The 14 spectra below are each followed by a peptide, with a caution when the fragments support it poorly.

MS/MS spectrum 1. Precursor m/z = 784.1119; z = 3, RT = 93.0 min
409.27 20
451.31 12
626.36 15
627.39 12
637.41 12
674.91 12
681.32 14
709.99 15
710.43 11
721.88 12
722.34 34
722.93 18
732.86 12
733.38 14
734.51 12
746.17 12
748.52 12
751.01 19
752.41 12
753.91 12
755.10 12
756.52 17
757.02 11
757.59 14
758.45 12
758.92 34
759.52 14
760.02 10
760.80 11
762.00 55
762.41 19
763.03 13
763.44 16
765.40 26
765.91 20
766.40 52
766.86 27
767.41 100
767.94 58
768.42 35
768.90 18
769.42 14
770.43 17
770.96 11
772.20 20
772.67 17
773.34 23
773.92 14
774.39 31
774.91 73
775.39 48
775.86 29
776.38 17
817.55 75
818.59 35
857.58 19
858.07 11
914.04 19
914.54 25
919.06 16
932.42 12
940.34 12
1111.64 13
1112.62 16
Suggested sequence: SVHSLISDFK(itraq8)DPPTAK(itraq8)
Estimated probability: 0.70
Alternatives: nothing close
Peaks accounted for:
- b11++, 767.41
- y5, 817.55
- y5 iso1, 818.59
- y14+++, 722.34
- y10++, 857.58
- y11++, 914.04
- y8++, 756.52
- b10++, 709.99
- b6, 637.41
- y6, 932.42
- y1, 451.31

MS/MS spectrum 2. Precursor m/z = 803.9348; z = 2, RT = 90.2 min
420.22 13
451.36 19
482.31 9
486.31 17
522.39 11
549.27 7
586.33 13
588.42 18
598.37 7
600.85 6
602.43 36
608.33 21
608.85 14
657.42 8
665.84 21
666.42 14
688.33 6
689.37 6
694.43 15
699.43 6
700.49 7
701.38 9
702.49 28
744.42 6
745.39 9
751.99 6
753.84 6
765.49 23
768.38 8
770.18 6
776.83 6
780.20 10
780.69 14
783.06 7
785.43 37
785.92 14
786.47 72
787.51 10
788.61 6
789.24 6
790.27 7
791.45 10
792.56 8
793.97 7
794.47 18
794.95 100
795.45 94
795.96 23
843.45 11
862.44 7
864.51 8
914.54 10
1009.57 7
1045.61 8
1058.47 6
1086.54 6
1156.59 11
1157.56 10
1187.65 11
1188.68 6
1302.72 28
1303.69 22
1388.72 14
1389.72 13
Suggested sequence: (itraq8)-DEGANAFFK(itraq8)
Estimated probability: 0.99
Alternatives: nothing close
Chemical formula: C59[13C]14H111N17[15N]2O21
Mass error: -3.8 ppm
Explained intensity: 24%
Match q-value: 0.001
Species: Mus musculus
Peaks accounted for:
- p-H2O++, 794.95
- y1, 451.36
- b3-H2O, 588.42
- b1, 420.22
- b8, 1156.59
- y8, 1187.65
- b5, 791.45
- b8 iso1, 1157.56
- y3, 745.39
- b2, 549.27
- b6, 862.44
- b7, 1009.57
- y2, 598.37
- y7, 1058.47
- y8 iso1, 1188.68

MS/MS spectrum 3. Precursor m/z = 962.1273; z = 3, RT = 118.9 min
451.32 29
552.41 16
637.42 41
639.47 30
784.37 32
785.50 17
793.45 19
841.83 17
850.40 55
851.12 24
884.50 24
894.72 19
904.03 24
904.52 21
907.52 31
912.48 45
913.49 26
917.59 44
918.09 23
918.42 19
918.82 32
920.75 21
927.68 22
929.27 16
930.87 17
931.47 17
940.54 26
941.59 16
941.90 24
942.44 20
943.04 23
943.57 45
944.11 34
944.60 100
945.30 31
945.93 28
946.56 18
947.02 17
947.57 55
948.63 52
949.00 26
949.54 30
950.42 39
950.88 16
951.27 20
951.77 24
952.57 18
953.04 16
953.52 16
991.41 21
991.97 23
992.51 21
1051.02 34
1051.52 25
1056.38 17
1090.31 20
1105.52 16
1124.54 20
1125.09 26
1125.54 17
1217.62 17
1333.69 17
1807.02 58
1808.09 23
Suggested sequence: DHEDSSLQWSNPAQQTLYFGEK(itraq8)
Estimated probability: 0.90
Alternatives: nothing close
Chemical formula: C120[13C]7H186N33[15N]O43
Mass error: -0.6 ppm
Explained intensity: 24%
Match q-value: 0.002
Species: Mus musculus
Peaks accounted for:
- y5, 947.57
- y12++, 850.40
- b8, 912.48
- y3, 637.42
- b18++ or y15++, 1051.02
- b7, 784.37
- y1, 451.32
- b8 iso1, 913.49
- b16-H2O++, 904.03
- b19++, 1124.54
- y11++, 793.45
- b21++, 1217.62
- b7 iso1, 785.50

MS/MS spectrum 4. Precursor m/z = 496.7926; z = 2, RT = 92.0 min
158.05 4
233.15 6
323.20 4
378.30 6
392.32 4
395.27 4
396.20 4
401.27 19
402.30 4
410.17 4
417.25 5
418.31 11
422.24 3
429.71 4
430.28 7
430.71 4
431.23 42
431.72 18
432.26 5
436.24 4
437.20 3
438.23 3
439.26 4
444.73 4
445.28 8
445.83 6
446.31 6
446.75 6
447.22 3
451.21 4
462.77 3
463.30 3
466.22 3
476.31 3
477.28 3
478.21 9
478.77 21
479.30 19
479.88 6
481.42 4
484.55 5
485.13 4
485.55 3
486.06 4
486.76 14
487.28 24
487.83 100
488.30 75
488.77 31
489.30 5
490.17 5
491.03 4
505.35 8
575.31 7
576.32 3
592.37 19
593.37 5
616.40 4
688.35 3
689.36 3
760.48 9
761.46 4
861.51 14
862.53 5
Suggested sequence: (itraq8)-LSSPATL
Estimated probability: 0.90
Alternatives: nothing close
Chemical formula: C37[13C]7H77N10[15N]O14
Mass error: -15.1 ppm
Explained intensity: 49%
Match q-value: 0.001
Species: Sus scrofa
Peaks accounted for:
- p-H2O++, 487.83
- y5, 488.30
- b2-H2O, 487.28
- y4, 401.27
- b3, 592.37
- b6, 861.51
- b1, 418.31
- b5, 760.48
- b2, 505.35
- y6, 575.31
- y2, 233.15
- b6 iso1, 862.53
- b3 iso1, 593.37
- b5 iso1, 761.46
- y4 iso1, 402.30
- y6 iso1, 576.32
- b4, 689.36

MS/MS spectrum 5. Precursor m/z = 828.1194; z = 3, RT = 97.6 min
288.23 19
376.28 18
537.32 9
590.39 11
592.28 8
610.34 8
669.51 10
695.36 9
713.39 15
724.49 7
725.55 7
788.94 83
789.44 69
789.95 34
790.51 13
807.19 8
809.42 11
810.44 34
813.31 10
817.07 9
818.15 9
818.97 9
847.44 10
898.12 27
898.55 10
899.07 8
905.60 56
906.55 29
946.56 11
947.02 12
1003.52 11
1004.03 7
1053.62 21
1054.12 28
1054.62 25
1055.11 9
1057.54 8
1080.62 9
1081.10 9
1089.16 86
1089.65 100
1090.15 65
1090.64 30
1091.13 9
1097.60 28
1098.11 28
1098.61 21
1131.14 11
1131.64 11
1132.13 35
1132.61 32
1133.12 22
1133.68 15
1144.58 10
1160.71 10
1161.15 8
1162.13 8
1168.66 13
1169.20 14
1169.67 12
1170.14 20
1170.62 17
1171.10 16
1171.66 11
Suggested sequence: (itraq8)-ATLTVDK(itraq8)SSSTAYMELR picked at isotope +1
Estimated probability: 0.60
Alternatives: (itraq8)-ATLTVDK(itraq8)SSSATYMELR picked at isotope +1 - 0.10
More than one sequence is compatible with the scan.
Peaks accounted for (best match):
- y11++, 788.94
- b6, 905.60
- b6 iso1, 906.55
- b15++, 1097.60
- y16++, 1053.62
- y2, 288.23
- b1, 376.28
- b8++, 713.39
- b3, 590.39
- y14++, 946.56
- y15++, 1003.52
- y10, 1144.58
- y9, 1057.54

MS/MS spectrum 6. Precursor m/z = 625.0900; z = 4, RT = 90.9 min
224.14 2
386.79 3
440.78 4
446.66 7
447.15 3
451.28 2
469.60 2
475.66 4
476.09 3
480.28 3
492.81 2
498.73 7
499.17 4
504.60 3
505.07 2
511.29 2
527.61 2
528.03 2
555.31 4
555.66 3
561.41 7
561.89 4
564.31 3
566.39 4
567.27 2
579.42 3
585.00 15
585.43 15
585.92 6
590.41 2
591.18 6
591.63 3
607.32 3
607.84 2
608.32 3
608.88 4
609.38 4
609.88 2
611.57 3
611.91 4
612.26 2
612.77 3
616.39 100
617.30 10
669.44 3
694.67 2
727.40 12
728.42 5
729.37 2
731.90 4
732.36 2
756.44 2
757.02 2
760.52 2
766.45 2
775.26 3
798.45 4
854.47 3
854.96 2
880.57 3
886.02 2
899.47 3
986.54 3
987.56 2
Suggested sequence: (itraq8)-ATLTVDK(itraq8)SSSTAYM(ox)ELR
Estimated probability: 0.70
Alternatives: (itraq8)-ATLTVDK(itraq8)SSSATYM(ox)ELR - 0.10; (itraq8)-ATLTVN(deam)K(itraq8)SSSTAYM(ox)ELR - 0.05
More than one sequence is compatible with the scan.
Peaks accounted for (best match):
- y5, 727.40
- y5 iso1, 728.42
- y6, 798.45
- y8, 986.54
- y4, 564.31
- y7, 899.47
- y8 iso1, 987.56
- b3, 590.41

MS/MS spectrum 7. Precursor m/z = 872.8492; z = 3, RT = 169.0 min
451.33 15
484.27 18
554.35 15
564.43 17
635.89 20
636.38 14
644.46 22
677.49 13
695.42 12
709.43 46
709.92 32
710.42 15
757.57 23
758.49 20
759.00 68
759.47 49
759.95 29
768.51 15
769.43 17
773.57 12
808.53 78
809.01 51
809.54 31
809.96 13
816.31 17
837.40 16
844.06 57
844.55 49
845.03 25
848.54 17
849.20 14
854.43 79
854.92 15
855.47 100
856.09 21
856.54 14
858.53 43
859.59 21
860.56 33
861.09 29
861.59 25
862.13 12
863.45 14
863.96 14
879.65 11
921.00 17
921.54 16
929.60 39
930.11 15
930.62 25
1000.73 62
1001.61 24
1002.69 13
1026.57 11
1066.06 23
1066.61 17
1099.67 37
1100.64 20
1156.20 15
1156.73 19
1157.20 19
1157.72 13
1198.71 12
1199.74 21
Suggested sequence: (itraq8)-LK(itraq8)QEYFVVAATLQDIIR picked at isotope +1
Estimated probability: 0.90
Alternatives: nothing close
Chemical formula: C107[13C]14H199N29[15N]2O32
Explained intensity: 33%
Peaks accounted for:
- b8++, 808.53
- b7++, 759.00
- y9, 1000.73
- b9++, 844.06
- b6++, 709.43
- y7, 858.53
- y8, 929.60
- y10 or y16++, 1099.67
- y9 iso1, 1001.61
- y6, 757.57
- y5, 644.46
- y7 iso1, 859.59
- b11++, 930.11
- y11, 1198.71
- b10++, 879.65

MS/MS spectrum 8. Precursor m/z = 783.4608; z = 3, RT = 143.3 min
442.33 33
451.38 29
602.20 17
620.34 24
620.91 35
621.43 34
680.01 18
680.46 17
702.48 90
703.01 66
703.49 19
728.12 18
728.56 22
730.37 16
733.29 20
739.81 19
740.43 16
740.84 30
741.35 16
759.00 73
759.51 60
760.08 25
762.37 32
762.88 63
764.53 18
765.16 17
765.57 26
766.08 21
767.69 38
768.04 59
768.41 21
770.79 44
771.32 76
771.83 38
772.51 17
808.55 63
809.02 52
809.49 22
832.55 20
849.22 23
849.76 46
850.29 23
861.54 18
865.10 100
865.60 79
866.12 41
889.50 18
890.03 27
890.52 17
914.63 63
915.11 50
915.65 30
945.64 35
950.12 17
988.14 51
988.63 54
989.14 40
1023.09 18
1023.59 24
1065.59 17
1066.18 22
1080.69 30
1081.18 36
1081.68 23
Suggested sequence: GMGGAFVLVLYDEIK(itraq8)K(itraq8)
Estimated probability: 0.99
Alternatives: nothing close
Chemical formula: C95[13C]14H178N24[15N]2O28S
Mass error: +7.3 ppm
Explained intensity: 21%
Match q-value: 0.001
Peaks accounted for:
- y9++, 865.10
- y10++, 914.63
- y8++, 808.55
- y11++, 988.14
- b10, 945.64
- y14++, 1080.69
- y1, 451.38
- b7, 620.34
- y12++, 1023.59
- b8 or b14++, 733.29
- b9, 832.55
- b7-H2O, 602.20

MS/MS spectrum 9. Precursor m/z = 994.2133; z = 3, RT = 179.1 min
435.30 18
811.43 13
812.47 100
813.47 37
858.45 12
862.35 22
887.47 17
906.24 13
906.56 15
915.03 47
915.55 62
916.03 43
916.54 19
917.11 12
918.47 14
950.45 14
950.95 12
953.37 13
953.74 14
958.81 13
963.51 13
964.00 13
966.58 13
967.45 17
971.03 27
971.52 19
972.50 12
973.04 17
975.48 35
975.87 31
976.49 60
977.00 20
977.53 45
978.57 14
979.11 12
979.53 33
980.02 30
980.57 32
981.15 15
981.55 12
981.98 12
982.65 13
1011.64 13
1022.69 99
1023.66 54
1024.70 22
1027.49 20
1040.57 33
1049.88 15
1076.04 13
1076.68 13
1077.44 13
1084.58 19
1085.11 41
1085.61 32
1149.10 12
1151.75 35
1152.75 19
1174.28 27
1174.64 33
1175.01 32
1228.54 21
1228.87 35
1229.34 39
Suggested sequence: (itraq8)-VASVYESPGFFLNLEPIPGALDALR picked at isotope +1
Estimated probability: 0.55
Alternatives: nothing close
Peaks accounted for:
- y8, 812.47
- y10, 1022.69
- y10 iso1, 1023.66
- b14++, 915.03
- y8 iso1, 813.47
- y11, 1151.75
- b15++, 979.53
- b7, 1040.57
- y11 iso1, 1152.75
- b17++, 1084.58
- b6, 953.74
- b14-H2O++, 906.24
- b13++, 858.45

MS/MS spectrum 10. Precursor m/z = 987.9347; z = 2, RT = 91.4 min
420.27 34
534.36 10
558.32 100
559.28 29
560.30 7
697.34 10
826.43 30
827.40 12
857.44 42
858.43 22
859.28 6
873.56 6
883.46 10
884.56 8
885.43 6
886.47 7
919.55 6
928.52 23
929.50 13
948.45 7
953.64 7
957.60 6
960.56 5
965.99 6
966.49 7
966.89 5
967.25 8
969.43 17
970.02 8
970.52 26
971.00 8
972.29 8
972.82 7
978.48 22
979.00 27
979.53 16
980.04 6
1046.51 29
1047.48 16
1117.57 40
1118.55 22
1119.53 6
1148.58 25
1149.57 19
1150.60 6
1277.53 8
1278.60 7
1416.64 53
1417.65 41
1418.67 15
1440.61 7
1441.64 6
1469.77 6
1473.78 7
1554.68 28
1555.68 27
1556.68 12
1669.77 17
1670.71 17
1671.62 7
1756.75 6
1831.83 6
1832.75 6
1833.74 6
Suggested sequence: (itraq8)-DNYEGYAPSDGYYR picked at isotope +1
Estimated probability: 0.85
Alternatives: nothing close
Chemical formula: C81[13C]7H120N21[15N]O30
Explained intensity: 68%
Species: Mus musculus
Peaks accounted for:
- y4, 558.32
- b10, 1416.64
- y7, 857.44
- b10 iso1, 1417.65
- b7, 1117.57
- b1, 420.27
- b4, 826.43
- y4 iso1, 559.28
- b6, 1046.51
- y13, 1554.68
- y13 iso1, 1555.68
- y10, 1148.58
- y8, 928.52
- p-H2O++, 978.48
- b7 iso1, 1118.55
- y7 iso1, 858.43
- y10 iso1, 1149.57
- b6 iso1, 1047.48
- y8 iso1, 929.50
- b4 iso1, 827.40
- b3, 697.34
- b2, 534.36
- b5, 883.46
- y11, 1277.53
- y11 iso1, 1278.60
- y12, 1440.61
- b11, 1473.78
- y12 iso1, 1441.64

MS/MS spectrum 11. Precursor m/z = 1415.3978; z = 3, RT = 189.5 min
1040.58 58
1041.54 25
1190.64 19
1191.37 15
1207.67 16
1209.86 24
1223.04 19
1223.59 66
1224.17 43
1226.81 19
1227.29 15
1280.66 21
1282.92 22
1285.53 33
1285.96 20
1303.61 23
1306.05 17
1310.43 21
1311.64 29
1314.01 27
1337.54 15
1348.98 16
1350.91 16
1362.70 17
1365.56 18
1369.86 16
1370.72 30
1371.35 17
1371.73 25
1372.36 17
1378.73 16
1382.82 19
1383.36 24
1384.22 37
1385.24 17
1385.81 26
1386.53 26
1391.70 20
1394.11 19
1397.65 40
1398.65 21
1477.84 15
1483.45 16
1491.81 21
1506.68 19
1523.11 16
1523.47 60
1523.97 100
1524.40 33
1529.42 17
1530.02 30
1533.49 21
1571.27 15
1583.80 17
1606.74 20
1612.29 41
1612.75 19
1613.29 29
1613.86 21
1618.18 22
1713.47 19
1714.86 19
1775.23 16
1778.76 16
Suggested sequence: no reliable match

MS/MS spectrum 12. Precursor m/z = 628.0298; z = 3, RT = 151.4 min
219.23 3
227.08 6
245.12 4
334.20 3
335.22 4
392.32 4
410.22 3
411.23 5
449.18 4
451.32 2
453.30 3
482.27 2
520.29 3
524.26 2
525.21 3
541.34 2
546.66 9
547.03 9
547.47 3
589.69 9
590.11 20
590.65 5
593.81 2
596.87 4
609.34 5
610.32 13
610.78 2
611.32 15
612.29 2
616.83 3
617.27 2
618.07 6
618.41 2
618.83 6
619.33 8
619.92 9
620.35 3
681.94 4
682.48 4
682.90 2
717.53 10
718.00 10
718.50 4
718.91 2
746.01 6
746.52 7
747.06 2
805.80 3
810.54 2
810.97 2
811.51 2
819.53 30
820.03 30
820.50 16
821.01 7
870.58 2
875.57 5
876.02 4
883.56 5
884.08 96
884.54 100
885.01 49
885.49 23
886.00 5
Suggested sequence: LK(itraq8)EIVTNFLAGFEP
Estimated probability: 0.99
Alternatives: nothing close
Chemical formula: C82[13C]7H140N19[15N]O24
Mass error: +6.4 ppm
Explained intensity: 24%
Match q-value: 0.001
Species: Mus musculus
Peaks accounted for:
- b13++, 884.08
- b12++, 819.53
- b10++, 717.53
- y2, 245.12
- y3, 392.32
- y4, 449.18
- y5, 520.29

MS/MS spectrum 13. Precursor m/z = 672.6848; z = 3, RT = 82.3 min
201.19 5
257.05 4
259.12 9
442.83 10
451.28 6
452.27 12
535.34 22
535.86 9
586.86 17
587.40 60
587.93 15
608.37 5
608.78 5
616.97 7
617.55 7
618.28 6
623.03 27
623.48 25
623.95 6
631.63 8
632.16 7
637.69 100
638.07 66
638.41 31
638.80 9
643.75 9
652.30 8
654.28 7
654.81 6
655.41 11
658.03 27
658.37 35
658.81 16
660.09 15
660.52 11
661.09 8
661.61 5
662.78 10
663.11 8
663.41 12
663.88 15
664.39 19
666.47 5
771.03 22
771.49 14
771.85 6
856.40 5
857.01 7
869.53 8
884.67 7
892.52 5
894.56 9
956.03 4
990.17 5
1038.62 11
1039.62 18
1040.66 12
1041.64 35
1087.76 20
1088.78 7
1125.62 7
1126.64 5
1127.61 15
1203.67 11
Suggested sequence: unassigned

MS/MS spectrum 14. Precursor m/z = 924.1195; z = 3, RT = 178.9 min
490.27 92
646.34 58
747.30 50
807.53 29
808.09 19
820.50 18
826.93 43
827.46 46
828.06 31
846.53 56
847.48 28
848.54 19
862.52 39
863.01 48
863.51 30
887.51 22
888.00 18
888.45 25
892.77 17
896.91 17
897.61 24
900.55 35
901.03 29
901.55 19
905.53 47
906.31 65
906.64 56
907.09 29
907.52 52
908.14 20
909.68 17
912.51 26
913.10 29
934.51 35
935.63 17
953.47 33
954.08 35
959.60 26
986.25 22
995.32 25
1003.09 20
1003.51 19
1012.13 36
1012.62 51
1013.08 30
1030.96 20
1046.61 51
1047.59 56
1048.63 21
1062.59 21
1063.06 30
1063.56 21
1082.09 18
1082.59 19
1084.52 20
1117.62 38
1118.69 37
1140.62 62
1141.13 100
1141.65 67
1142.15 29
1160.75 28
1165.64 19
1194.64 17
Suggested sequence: (itraq8)-QAADMILLDDN(deam)FASIVTGVEEGR picked at isotope +1
Estimated probability: 0.45
Alternatives: (itraq8)-Q(deam)AADMILLDDN(deam)FASIVTGVEEGR - 0.25; (itraq8)-Q(deam)AADMILLDDNFASIVTGVEEGR picked at isotope +1 - 0.10
A deamidated peptide is hard to tell from a heavier isotope of the unmodified one.
Peaks accounted for (best match):
- y4, 490.27
- b14++, 906.31
- b19++, 1140.62
- y6, 646.34
- b7, 1047.59
- y8, 846.53
- y10, 1046.61
- y7, 747.30
- b12++, 826.93
- y11, 1117.62
- b16++, 1012.13
- b6, 934.51
- b15-H2O++, 953.47
- b8, 1160.75
- y8 iso1, 847.48
- y9, 959.60
- b17++, 1062.59
- b7 iso1, 1048.63
- b16-H2O++, 1003.09
- b18-H2O++, 1082.09
- b6 iso1, 935.63

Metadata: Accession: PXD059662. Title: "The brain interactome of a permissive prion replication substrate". Material from Mus musculus was analysed. The study asks whether bank vole prion protein (BVPrP), a near-universal prion acceptor, has a different protein interaction network than mouse PrP in brain. Brains of knock-in mice expressing BVPrP, wild-type mice and PrP knockout controls were crosslinked in vivo by formaldehyde perfusion, PrP complexes were immunoprecipitated, and interactomes were compared by iTRAQ-labelled mass spectrometry. Recorded for this sample: material: brain; treatment: in vivo formaldehyde crosslinking (transcardiac perfusion); extract: anti-PrP immunoprecipitation eluate (HuM-D18 Fab), tryptic peptides. Proteins were digested with trypsin. The instrument in this experiment was Orbitrap Fusion; ions were fragmented by CID. The fragment scans are low resolution (about ±0.5 m/z).